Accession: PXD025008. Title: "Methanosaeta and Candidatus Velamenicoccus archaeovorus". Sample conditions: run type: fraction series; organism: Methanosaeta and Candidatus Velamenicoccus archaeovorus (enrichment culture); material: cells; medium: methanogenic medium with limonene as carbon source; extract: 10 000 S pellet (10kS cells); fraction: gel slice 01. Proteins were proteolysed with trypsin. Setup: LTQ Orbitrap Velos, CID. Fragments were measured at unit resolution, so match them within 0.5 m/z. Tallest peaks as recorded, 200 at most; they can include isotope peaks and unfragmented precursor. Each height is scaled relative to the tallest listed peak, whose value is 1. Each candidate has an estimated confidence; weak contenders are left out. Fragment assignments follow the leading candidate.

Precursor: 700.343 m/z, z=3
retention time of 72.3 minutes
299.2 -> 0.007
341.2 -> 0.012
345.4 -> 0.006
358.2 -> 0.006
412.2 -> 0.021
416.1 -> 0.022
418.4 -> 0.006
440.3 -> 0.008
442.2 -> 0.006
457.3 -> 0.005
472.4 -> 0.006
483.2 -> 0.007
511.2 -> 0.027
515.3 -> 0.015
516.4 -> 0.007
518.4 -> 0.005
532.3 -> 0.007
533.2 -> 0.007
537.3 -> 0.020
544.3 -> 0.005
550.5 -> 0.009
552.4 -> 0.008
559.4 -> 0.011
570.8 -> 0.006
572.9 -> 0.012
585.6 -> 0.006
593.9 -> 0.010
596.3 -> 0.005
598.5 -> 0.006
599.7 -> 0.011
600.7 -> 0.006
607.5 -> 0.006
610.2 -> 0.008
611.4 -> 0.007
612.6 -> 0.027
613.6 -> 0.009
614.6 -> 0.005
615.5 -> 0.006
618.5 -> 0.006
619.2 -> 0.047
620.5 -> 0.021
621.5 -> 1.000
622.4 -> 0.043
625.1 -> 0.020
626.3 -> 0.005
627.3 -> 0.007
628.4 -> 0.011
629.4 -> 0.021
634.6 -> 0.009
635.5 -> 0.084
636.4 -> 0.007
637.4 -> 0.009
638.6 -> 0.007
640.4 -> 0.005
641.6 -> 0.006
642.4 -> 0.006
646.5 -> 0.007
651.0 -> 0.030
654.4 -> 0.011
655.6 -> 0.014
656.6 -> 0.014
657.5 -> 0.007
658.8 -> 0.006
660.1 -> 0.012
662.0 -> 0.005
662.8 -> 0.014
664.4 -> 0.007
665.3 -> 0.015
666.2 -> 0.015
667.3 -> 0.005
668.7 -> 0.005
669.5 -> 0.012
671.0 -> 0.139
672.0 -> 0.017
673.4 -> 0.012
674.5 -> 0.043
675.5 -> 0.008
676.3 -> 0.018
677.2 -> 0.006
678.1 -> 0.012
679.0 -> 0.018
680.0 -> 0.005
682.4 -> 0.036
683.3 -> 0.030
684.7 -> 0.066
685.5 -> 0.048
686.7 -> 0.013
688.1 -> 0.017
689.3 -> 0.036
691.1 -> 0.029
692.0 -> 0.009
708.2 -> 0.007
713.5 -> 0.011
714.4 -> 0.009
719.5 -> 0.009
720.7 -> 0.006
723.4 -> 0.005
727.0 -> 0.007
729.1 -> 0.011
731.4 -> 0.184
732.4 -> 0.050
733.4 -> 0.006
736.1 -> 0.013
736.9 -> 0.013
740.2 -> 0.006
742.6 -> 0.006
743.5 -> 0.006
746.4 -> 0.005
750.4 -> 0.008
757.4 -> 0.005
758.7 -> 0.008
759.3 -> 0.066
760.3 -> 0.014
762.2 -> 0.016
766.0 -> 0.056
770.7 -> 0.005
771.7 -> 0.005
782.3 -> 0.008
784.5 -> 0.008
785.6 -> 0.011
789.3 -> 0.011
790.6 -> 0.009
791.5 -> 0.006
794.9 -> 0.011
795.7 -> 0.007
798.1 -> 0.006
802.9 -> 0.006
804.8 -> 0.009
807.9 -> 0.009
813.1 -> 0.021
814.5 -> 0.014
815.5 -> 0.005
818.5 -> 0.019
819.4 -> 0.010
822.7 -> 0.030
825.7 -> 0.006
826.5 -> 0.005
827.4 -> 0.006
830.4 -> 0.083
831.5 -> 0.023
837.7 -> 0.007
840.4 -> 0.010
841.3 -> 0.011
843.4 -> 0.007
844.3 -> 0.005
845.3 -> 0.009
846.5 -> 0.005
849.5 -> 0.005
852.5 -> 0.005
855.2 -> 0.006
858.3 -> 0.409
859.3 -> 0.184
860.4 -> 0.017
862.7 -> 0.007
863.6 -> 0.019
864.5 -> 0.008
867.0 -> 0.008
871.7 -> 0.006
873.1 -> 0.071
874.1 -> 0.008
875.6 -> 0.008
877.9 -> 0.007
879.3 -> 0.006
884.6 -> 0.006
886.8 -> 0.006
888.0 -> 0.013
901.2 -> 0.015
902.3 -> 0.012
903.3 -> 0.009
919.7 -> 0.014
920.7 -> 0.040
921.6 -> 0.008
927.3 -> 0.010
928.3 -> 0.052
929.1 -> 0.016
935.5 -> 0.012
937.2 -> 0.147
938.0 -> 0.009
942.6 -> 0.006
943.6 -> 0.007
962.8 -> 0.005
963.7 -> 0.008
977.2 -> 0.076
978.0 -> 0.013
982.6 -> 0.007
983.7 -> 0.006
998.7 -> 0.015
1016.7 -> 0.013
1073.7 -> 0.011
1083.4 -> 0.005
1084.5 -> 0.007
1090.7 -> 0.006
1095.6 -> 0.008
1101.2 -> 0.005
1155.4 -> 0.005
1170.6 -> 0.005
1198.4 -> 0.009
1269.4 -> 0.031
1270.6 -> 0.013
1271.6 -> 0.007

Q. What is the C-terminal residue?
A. It is lysine (K).

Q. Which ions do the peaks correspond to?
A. 621.5 (y12++) | 858.3 (b6+) | 859.3 (b6+ 13C) | 731.4 (y7+) | 937.2 (b7-H2O+) | 671.0 (y13++) | 635.5 (b10++) | 830.4 (y8+) | 977.2 (b17++) | 759.3 (b5+) | 684.7 (b11++) | 732.4 (y7+ 13C) | 674.5 (y6+) | 920.7 (b16++) | 1269.4 (b10+) | 831.5 (y8+ 13C) | 760.3 (b5+ 13C) | 938.0 (b7-H2O+ 13C) | 675.5 (y6+ 13C)

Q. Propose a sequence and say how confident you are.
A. YYDWMVPQDAVGDSVLIK 99%

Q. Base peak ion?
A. Peak at m/z 621.5, assigned y12++: the last 12 residues (PQDAVGDSVLIK), charge 2+.

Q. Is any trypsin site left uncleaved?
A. It has none.

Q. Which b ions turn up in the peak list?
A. b5, b6, b10, b11, b16 and b17.

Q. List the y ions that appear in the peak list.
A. y6, y7, y8, y12 and y13.